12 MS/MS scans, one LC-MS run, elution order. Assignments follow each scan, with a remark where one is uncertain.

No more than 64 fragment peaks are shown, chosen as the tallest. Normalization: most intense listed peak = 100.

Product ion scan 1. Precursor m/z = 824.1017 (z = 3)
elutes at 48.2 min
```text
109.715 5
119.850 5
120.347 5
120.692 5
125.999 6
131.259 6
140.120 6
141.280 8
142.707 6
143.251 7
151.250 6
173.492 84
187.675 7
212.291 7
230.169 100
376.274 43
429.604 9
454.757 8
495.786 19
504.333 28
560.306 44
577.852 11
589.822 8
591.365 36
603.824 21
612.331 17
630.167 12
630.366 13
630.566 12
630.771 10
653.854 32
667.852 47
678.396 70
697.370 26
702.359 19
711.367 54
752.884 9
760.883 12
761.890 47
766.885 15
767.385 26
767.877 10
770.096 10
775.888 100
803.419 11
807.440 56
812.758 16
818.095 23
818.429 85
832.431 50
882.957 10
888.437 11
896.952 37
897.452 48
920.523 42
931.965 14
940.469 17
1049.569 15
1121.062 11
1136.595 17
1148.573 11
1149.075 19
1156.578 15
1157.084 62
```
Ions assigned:
376.274: y1+ +K[TMT6plex]
504.333: y2+ +Q
591.365: y3+ +S
678.396: y4+ +S
807.440: y5+ +E
920.523: y6+ +L
1049.569: y7+ +E
1136.595: y8+ +S
495.786: b4++
560.306: b5++ +E
603.824: b6++ +S
667.852: b7++ +Q
711.367: b8++ +S
775.888: b9++ +E
832.431: b10++ +L
896.952: b11++ +E
940.469: b12++ +S
702.359: b8-H2O++
766.885: b9-H2O++
888.437: b11-NH3++
818.095: prec-H2O+++
818.429: prec-NH3+++
230.169: whole tag
767.385: b9-H2O++ iso1
897.452: b11++ iso1
Peptide call: [TMT6plex]-Q[Ammonia-loss]K[TMT6plex]YEESQSELESSQK[TMT6plex]
Reliability: likely

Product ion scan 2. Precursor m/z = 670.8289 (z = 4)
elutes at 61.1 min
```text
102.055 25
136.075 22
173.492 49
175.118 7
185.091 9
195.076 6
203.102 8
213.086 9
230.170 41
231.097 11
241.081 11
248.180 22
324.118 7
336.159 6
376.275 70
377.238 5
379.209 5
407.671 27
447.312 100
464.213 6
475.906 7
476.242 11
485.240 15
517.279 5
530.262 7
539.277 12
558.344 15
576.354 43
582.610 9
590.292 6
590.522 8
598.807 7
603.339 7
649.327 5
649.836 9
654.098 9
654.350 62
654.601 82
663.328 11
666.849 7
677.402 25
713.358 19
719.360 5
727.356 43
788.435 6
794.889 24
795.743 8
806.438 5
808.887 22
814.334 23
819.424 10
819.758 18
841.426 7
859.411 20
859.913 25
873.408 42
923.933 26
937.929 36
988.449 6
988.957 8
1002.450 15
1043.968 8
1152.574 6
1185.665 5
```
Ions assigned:
376.275: y1+ +K[TMT6plex]
447.312: y2+ +A
576.354: y3+ +E
677.402: y4+ +T
806.438: y5+ +E
539.277: b2+ +[TMT6plex]-H[Carbamidomethyl]D
814.334: b4+ +C[Carbamidomethyl]D
407.671: b4++
464.213: b5++ +L
598.807: b7++ +LR
663.328: b8++ +E
727.356: b9++ +Q
485.240: b9+++
808.887: b10++ +Y
873.408: b11++ +E
582.610: b11+++
937.929: b12++ +E
1002.450: b13++ +E
558.344: y3-H2O+
788.435: y5-H2O+
590.292: b7-NH3++
1043.968: b14-H2O++
203.102: int. ET-CO
213.086: int. ET-H2O
231.097: int. ET
102.055: imm. E
136.075: imm. Y
230.170: whole tag
Peptide call: [TMT6plex]-H[Carbamidomethyl]DC[Carbamidomethyl]DLLREQYEEETEAK[TMT6plex]
Reliability: likely

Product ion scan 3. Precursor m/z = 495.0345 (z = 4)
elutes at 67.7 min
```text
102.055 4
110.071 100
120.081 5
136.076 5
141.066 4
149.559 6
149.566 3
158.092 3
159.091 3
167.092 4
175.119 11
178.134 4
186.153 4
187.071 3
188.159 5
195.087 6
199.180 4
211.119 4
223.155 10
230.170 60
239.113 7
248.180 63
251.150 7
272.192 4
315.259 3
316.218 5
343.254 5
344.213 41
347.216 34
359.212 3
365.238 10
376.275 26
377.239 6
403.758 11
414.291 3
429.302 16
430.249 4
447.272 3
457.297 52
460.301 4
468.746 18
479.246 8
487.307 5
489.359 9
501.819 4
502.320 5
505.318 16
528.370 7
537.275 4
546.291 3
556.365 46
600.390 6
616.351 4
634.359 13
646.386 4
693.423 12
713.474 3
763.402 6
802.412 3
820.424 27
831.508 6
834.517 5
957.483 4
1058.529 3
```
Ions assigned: -
Peptide call: unknown

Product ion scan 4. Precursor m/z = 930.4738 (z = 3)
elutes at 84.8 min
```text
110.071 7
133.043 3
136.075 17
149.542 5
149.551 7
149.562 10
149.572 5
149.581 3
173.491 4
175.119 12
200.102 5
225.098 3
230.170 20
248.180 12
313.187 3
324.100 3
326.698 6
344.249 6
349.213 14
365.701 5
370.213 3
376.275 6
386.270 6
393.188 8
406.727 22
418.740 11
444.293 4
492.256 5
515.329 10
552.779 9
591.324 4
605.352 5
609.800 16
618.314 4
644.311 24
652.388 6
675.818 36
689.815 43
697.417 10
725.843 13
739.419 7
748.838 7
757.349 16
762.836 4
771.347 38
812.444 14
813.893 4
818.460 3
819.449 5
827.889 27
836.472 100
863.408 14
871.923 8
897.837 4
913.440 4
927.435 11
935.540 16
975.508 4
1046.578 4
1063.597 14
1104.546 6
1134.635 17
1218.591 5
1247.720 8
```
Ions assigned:
175.119: y1+ +R
444.293: y4+ +VVA
515.329: y5+ +A
652.388: y6+ +H
326.698: y6++
739.419: y7+ +S
370.213: y7++
836.472: y8+ +P
418.740: y8++
935.540: y9+ +V
1063.597: y10+ +Q
1134.635: y11+ +A
1247.720: y12+ +L
386.270: b1+ +[TMT6plex]-R
697.417: b4+ +PVD
349.213: b4++
812.444: b5+ +D
406.727: b5++
975.508: b6+ +Y
1104.546: b7+ +E
552.779: b7++
1218.591: b8+ +N
609.800: b8++
689.815: b9++ +C[Carbamidomethyl]
771.347: b10++ +Y
827.889: b11++ +L
863.408: b12++ +A
927.435: b13++ +Q
818.460: y8-H2O+
819.449: y8-NH3+
1046.578: y10-NH3+
762.836: b10-NH3++
200.102: int. AQ
225.098: int. SH
313.187: int. LAQ
324.100: int. C[Carbamidomethyl]Y
393.188: int. PSHA
492.256: int. PSHAV
591.324: int. PSHAVV
110.071: imm. H
133.043: imm. C(cam)
136.075: imm. Y
230.170: whole tag
Peptide call: [TMT6plex]-RPVDDYENC[Carbamidomethyl]YLAQVPSHAVVAR as its M+1 isotope
Reliability: near certain

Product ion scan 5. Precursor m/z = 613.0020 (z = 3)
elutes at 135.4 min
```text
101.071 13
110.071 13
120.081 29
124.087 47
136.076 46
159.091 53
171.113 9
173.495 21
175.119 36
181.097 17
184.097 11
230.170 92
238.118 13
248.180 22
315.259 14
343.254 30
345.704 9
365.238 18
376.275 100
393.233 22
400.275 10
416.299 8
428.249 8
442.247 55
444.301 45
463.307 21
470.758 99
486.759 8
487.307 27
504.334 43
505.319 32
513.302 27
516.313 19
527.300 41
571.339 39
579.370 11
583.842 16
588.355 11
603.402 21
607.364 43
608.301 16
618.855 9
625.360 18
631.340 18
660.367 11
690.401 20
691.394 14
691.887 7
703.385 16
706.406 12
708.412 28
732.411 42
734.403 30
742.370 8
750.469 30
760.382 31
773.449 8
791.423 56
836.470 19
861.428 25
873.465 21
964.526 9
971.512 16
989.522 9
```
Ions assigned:
175.119: y1+ +R
516.313: y3+ +LK[Succinyl]
631.340: y4+ +D
760.382: y5+ +E
873.465: y6+ +L
343.254: b1+ +[TMT6plex]-L
444.301: b2+ +T
607.364: b3+ +Y
708.412: b4+ +T
836.470: b5+ +Q
964.526: b6+ +Q
742.370: y5-H2O+
690.401: b4-H2O+
315.259: a1+
579.370: a3+
101.071: imm. Q
136.076: imm. Y
230.170: whole tag
Peptide call: [TMT6plex]-LTYTQQLEDLK[Succinyl]R
Reliability: very likely

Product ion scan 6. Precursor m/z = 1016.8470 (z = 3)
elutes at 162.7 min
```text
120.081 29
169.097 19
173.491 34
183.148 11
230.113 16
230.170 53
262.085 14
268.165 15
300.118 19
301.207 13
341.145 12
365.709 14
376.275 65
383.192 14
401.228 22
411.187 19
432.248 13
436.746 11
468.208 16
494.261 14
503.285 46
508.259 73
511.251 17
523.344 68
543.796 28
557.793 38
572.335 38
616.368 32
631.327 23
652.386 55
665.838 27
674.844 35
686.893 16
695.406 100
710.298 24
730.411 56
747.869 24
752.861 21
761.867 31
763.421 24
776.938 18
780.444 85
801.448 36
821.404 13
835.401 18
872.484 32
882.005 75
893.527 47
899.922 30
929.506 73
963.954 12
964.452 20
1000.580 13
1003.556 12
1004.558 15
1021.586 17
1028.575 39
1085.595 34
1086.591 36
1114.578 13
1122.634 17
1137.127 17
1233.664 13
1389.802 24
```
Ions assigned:
376.275: y1+ +K[TMT6plex]
523.344: y2+ +F
652.386: y3+ +E
780.444: y4+ +Q
893.527: y5+ +I
1021.586: y6+ +Q
1122.634: y7+ +T
872.484: b7+
436.746: b7++
899.922: b15++
963.954: b16++ +Q
763.421: y4-NH3+
1004.558: y6-NH3+
1233.664: y8-NH3+
674.844: y9-NH3++
821.404: y11-H2O++
120.081: imm. F
230.170: whole tag
964.452: b16++ iso1
Peptide call: [TMT6plex]-RAAAEGSSN[Ammonia-loss]VFSM[Oxidation]FDQTQIQEFK[TMT6plex]
Reliability: long shot

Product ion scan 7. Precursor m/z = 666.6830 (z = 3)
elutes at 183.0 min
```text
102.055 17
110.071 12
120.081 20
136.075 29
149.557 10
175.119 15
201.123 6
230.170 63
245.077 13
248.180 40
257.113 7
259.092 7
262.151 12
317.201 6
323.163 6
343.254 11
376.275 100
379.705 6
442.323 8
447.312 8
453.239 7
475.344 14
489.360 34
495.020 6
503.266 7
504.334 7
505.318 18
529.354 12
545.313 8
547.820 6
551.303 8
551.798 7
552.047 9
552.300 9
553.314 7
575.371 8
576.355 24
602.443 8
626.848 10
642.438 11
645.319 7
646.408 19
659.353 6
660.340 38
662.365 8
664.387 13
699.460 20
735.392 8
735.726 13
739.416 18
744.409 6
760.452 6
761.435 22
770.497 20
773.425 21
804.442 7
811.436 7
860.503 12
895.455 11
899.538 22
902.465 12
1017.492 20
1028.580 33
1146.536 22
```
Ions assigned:
376.275: y1+ +K[TMT6plex]
505.318: y2+ +Q[Deamidated]
576.355: y3+ +A
739.416: y4+ +Y
317.201: b1+ +[TMT6plex]-S
545.313: b3+ +ID
660.340: b4+ +D
773.425: b5+ +L
902.465: b6+ +E
1017.492: b7+ +D
1146.536: b8+ +E
102.055: imm. E
136.075: imm. Y
230.170: whole tag
Peptide call: [TMT6plex]-SIDDLEDELYAQ[Deamidated]K[TMT6plex]
Reliability: near certain

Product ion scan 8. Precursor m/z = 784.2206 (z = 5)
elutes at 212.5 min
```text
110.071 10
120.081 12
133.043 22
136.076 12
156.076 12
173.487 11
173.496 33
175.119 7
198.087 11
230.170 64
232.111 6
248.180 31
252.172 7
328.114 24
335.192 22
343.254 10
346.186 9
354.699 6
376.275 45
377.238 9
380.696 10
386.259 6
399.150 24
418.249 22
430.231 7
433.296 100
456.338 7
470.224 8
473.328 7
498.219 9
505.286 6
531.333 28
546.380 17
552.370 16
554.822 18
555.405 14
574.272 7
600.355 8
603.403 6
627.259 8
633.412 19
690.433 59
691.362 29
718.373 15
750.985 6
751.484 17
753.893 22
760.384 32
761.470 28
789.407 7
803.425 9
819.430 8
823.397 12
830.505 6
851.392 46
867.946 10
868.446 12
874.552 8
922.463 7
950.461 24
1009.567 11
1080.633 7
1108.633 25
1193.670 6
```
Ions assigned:
376.275: y1+ +K[TMT6plex]
433.296: y2+ +G
546.380: y3+ +L
633.412: y4+ +S
690.433: y5+ +G
761.470: y6+ +A
874.552: y7+ +L
418.249: b2+ +[TMT6plex]-TS
531.333: b3+ +L
691.362: b4+ +C[Carbamidomethyl]
851.392: b5+ +C[Carbamidomethyl]
950.461: b6+ +V
823.397: a5+
922.463: a6+
328.114: int. PDD
399.150: int. PDDA
498.219: int. PDDAV
552.370: int. PPK[TMT6plex]
627.259: int. PDDAVE
133.043: imm. C(cam)
230.170: whole tag
Peptide call: [TMT6plex]-TSLC[Carbamidomethyl]C[Carbamidomethyl]VQSAPPK[TMT6plex]PATGMVPDDAVEALAGSLGK[TMT6plex] as its M+2 isotope
Reliability: very likely

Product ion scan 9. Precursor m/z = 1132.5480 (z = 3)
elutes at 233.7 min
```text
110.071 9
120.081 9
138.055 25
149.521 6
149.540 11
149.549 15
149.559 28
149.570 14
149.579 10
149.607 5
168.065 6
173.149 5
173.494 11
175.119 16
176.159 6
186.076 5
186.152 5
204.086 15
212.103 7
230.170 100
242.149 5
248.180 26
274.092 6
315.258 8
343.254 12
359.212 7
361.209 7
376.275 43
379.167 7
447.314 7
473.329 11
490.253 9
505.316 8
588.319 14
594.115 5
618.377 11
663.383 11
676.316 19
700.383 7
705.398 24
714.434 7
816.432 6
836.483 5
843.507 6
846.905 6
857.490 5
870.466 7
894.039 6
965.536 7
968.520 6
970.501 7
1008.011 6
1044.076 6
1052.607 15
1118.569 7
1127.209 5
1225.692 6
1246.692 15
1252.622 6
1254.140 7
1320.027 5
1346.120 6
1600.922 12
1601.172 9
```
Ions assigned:
376.275: y1+ +K[TMT6plex]
505.316: y2+ +E
705.398: y4+ +AE
846.905: y12++
361.209: b1+ +[TMT6plex]-M
490.253: b2+ +E
676.316: b4+ +AD
1346.120: b21++
230.170: whole tag
Peptide call: [TMT6plex]-MEADLSQLQTEVEEAVQEC[Carbamidomethyl]RN[Deamidated]AEEK[TMT6plex]
Reliability: likely
Not ruled out: [TMT6plex]-MEADLSQ[Deamidated]LQTEVEEAVQEC[Carbamidomethyl]RNAEEK[TMT6plex], long shot

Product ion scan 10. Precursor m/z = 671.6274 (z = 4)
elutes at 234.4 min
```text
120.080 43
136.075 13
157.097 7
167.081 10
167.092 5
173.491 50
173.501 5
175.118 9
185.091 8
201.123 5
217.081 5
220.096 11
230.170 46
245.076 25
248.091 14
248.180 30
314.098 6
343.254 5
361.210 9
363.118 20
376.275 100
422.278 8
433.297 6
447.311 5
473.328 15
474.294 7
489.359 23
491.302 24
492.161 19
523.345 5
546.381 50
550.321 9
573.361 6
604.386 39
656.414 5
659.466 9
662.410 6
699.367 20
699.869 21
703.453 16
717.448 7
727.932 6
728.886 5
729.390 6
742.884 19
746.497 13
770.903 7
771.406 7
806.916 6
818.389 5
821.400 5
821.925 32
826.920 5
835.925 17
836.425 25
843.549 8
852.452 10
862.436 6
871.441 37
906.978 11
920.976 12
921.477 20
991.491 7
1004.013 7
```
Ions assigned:
376.275: y1+ +K[TMT6plex]
489.359: y2+ +L
546.381: y3+ +G
659.466: y4+ +L
746.497: y5+ +S
843.549: y6+ +P
422.278: y6++
361.210: b1+ +[TMT6plex]-M
474.294: b2+ +L
573.361: b3+ +V
991.491: b7+
699.367: b10++ +VLH[Carbamidomethyl]
742.884: b11++ +S
835.925: b12++ +W
871.441: b13++ +A
920.976: b14++ +V
826.920: b12-H2O++
862.436: b13-H2O++
1004.013: b16-H2O++
230.170: whole tag
699.869: b10++ iso1
836.425: b12++ iso1
921.477: b14++ iso1
Peptide call: [TMT6plex]-MLVSSEDVLH[Carbamidomethyl]SWAVPSLGLK[TMT6plex]
Reliability: likely

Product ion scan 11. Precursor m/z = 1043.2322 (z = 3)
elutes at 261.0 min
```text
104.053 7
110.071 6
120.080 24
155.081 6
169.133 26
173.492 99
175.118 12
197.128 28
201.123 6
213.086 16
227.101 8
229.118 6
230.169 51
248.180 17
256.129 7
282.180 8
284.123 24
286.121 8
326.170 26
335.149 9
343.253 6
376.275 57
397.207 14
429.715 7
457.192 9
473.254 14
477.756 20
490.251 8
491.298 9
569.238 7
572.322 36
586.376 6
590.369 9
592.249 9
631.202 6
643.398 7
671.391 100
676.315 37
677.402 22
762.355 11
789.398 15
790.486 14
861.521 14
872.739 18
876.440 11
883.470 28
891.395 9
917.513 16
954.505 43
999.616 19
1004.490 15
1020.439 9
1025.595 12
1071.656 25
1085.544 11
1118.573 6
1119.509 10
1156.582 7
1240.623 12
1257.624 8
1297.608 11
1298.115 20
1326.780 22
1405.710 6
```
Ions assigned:
376.275: y1+ +K[TMT6plex]
491.298: y2+ +D
590.369: y3+ +V
677.402: y4+ +S
790.486: y5+ +L
861.521: y6+ +A
1071.656: y8+ +PL
1326.780: y11+ +PAS
473.254: b2+ +[TMT6plex]-NE
572.322: b3+ +V
671.391: b4+ +V
883.470: b6+ +PD
954.505: b7+ +A
1085.544: b8+ +M
1156.582: b9+ +A
1257.624: b10+ +T
643.398: a4+
169.133: int. VP-CO
197.128: int. VP
201.123: int. LS
213.086: int. PD
229.118: int. EV
256.129: int. PAS
282.180: int. PLA
284.123: int. PDA
326.170: int. PVE
397.207: int. PVEA
104.053: imm. M
120.080: imm. F
230.169: whole tag
Peptide call: [TMT6plex]-NEVVPDAMATFPVEAPASPLALSVDK[TMT6plex] as its M+1 isotope
Reliability: near certain

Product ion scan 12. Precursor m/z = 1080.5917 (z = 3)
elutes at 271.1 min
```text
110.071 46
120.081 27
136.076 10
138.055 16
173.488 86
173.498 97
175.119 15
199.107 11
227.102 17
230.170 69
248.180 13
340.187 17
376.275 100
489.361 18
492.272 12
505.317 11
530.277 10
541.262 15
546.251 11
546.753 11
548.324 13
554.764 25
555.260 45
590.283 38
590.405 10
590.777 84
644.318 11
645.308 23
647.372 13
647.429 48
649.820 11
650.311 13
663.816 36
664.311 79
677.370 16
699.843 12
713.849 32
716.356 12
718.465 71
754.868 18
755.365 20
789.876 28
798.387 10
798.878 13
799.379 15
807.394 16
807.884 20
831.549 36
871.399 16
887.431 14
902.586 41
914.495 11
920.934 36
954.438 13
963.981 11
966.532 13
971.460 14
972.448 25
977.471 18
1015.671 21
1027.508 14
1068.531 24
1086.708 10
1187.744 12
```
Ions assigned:
376.275: y1+ +K[TMT6plex]
489.361: y2+ +L
590.405: y3+ +T
647.429: y4+ +G
718.465: y5+ +A
831.549: y6+ +I
902.586: y7+ +A
1015.671: y8+ +L
1086.708: y9+ +A
530.277: b3+ +[TMT6plex]-NDA
645.308: b4+ +N[Deamidated]
871.399: b6+ +PE
972.448: b7+ +T
555.260: b8++ +H
590.777: b9++ +A
664.311: b10++ +F
713.849: b11++ +V
807.884: b13++ +TS
920.934: b15++ +PE
977.471: b16++ +I
954.438: b7-H2O+
546.251: b8-H2O++
755.365: b12-H2O++
798.878: b13-H2O++
1068.531: b18-H2O++
199.107: int. PE-CO
227.102: int. PE
340.187: int. PEI
110.071: imm. H
120.081: imm. F
230.170: whole tag
546.753: b8-H2O++ iso1
799.379: b13-H2O++ iso1
Peptide call: [TMT6plex]-NDAN[Deamidated]PETHAFVTSPEIVTALAIAGTLK[TMT6plex]
Reliability: very likely
Not ruled out: [TMT6plex]-N[Deamidated]DANPETHAFVTSPEIVTALAIAGTLK[TMT6plex], long shot

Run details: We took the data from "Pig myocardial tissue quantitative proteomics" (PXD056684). Sample origin: Sus scrofa domesticus. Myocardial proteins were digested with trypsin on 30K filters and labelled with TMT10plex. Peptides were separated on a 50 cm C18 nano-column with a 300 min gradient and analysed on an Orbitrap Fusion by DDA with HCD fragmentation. Sample details: strain: Large White; material: myocardial tissue. The peptides result from digestion with trypsin. Fragment spectra were generated by HCD and measured on Orbitrap Fusion.